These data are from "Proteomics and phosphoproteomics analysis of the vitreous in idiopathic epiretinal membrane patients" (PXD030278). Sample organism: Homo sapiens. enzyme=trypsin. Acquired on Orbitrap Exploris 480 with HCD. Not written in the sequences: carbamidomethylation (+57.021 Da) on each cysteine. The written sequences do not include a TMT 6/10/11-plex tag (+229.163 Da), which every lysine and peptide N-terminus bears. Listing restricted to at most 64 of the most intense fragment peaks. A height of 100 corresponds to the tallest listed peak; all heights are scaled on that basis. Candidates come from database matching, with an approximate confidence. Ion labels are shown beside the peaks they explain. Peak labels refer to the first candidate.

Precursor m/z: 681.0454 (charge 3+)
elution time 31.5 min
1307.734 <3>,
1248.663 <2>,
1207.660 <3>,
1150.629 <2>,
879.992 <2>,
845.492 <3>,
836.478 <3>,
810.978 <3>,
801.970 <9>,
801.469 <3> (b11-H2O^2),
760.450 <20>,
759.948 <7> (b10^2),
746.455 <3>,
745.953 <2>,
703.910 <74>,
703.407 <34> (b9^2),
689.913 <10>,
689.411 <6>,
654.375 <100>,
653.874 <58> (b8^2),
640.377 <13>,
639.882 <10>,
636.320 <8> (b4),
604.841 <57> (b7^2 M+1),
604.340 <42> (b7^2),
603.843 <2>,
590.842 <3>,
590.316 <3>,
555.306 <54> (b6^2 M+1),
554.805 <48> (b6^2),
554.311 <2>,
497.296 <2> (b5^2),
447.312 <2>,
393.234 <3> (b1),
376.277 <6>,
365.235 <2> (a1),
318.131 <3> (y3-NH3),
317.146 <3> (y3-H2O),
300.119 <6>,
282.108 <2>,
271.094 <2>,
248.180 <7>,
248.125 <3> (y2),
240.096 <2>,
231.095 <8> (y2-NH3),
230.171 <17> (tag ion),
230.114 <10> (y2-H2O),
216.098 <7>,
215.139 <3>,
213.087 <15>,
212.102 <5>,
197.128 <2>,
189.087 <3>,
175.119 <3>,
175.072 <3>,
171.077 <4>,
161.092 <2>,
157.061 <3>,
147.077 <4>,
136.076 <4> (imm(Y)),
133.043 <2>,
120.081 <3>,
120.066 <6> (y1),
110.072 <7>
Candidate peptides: {"YGADKDVVVLTSSQT": "99%"}
Modifications: only the fixed ones; Calculated monoisotopic mass: 2040.1145 Da; Bond coverage: 10 of 14; Source protein: Retinol-binding protein 3 (RBP3, P10745); Organism: Homo sapiens; Neutral mass: 2040.114 Da; Order not fixed by the main ion series: G2-D4, T11-S13